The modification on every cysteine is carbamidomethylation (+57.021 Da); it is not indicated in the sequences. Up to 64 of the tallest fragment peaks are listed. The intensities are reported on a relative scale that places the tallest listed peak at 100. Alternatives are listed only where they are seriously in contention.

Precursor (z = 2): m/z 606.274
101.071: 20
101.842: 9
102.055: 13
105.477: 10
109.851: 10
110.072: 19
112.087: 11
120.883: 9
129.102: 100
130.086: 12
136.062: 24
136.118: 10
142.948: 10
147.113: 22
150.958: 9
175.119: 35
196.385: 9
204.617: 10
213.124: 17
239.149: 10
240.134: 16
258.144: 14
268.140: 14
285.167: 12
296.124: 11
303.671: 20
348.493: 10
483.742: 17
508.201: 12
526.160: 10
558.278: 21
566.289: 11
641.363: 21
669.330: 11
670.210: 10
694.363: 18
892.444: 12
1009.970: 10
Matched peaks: no assignments
Peptide call: unidentified

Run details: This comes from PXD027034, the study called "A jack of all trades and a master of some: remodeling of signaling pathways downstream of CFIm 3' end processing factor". Derived from Homo sapiens. The sample: material: cultured cells (cell line). The peptides were measured on Q Exactive HF.